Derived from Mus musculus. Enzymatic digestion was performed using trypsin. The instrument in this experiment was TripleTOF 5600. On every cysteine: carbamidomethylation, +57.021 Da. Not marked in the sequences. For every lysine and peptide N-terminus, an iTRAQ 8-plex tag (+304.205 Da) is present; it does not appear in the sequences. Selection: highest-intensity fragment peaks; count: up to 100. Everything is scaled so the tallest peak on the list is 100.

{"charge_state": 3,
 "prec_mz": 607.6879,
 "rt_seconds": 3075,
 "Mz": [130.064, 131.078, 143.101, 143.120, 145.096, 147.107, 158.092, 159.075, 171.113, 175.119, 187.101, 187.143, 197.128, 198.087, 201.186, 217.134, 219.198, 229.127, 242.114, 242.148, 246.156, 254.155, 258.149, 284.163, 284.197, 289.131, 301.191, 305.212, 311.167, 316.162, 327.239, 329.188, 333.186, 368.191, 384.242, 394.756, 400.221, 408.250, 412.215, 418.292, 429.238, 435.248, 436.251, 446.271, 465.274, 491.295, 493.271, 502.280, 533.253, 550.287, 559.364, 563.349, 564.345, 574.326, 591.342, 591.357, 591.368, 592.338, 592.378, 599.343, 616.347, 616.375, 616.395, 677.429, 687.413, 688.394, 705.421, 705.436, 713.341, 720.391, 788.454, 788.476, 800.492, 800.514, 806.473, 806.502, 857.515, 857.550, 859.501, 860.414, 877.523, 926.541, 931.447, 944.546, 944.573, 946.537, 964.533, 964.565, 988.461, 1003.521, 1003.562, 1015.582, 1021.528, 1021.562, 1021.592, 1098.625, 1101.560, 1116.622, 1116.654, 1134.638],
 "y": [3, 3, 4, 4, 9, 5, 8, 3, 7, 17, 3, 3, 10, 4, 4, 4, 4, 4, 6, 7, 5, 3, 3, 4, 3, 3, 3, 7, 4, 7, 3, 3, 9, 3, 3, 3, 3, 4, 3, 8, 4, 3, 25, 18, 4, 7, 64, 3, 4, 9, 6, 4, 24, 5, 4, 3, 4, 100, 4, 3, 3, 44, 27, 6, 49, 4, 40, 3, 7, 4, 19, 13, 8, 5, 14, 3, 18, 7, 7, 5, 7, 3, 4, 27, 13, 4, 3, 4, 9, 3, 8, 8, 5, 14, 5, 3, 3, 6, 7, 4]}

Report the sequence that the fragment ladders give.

The precursor at m/z 607.6879 with charge 3+ has a neutral mass of 1820.042 Da.

y ladder as read from the C-terminus, with water plus a proton (19.018) as the base:
y1 175.119: +156.101 = R
y2 246.156: +71.037 = A
y3 333.186: +87.030 = S
y4 446.271: +113.085 = L/I
y6 616.375: +170.104 = a gap that fits A + V, or G + L/I (order open)
y7 687.413: +71.038 = A
y8 800.492: +113.079 = L/I
y9 857.515: +57.023 = G
y10 944.546: +87.031 = S
y11 1015.582: +71.036 = A
y12 1116.622: +101.040 = T
Intact peptide (MH+) less the final y ion: 704.43 = residues left unassigned

b ladder, read from the N-terminal end, beginning with a proton (1.007):
b1 436.251: +435.244 = M with the terminal +304.21
b2 493.271: +57.020 = G
b3 592.338: +99.067 = V
b4 705.421: +113.083 = L/I
b5 806.473: +101.052 = T
b7 964.533: +158.060 = a gap that fits A + S, or G + T (order open)
b8 1021.562: +57.029 = G
b9 1134.638: +113.076 = L/I

These steps get as far as MGVLTASGLA[gap 170.104]LSAR, leaving the gaps open. Each L may be isoleucine.

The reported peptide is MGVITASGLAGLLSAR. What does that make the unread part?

GL accounts for the 170.104 gap (calc. 170.106).
Peptide mass: 1820.050 Da (calculated).

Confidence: 99%
Marked peaks:
mz,ion
175.12,y1
246.16,y2
333.19,y3
446.27,y4
616.38,y6
687.41,y7
800.49,y8
857.52,y9
944.55,y10
1015.58,y11
1116.62,y12
436.25,b1
493.27,b2
592.34,b3
705.42,b4
806.47,b5
964.53,b7
1021.56,b8
1134.64,b9
158.09,y1-NH3
229.13,y2-NH3
316.16,y3-NH3
429.24,y4-NH3
599.34,y6-NH3
926.54,y10-H2O
1098.63,y12-H2O
574.33,b3-H2O
788.45,b5-H2O
859.50,b6-H2O
946.54,b7-H2O
1003.56,b8-H2O
408.25,a1
465.27,a2
564.35,a3
677.43,a4
159.08,AS internal
171.11,GL internal
242.15,GLA internal
284.20,GLL internal
305.21,tag ion